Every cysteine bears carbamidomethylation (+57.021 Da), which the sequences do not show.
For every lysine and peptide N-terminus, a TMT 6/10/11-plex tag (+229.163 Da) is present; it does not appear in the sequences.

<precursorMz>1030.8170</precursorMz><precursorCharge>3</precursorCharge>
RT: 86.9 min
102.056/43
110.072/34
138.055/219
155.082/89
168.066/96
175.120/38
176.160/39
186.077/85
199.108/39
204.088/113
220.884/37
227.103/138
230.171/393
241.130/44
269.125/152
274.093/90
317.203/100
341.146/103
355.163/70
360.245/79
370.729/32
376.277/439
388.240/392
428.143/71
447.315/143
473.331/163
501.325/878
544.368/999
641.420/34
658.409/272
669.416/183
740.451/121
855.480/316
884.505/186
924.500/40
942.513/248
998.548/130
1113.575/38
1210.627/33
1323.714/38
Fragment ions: [(376.277, "y1"), (447.315, "y2"), (544.368, "y3"), (658.409, "y4"), (884.505, "y6"), (998.548, "y8"), (1113.575, "y9"), (317.203, "b1"), (388.240, "b2"), (501.325, "b3"), (669.416, "b5"), (740.451, "b6"), (855.480, "b7"), (942.513, "b8"), (1210.627, "b11"), (1323.714, "b12"), (924.500, "b8-H2O"), (360.245, "a2"), (473.331, "a3"), (641.420, "a5"), (155.082, "int. PG"), (199.108, "int. PE-CO"), (227.103, "int. PE"), (269.125, "int. PGN"), (341.146, "int. PEN"), (355.163, "int. PAAD"), (102.056, "imm. E"), (230.171, "whole tag")]
ID: SALPAADSPGNLEDS[Phospho]DQDGGPENPAK (prob. 0.99)
Modifications: phosphorylation on S15
Chemical formula: C120[13C]8H203N32[15N]2O52P
Calculated mass: 3089.4232 Da
Error: +1.9 ppm
Intensity explained: 87%
Bonds covered: 16 of 25
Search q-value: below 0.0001
Protein: Paraneoplastic antigen-like protein 8A (Pnma8a, Q80VM8)
Taxon: Mus musculus
Observed mass: 3089.429 Da
Order not shown by the fragments: P4-A5, P9-N11, E13-Q17, P21-E22

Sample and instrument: The sample analysed here came from Mus musculus. Experimental condition: method: TMT labelled, phosphopeptide enrichment, LC-MS/MS. Proteolytic enzyme: trypsin. For these spectra the fragmentation method was HCD.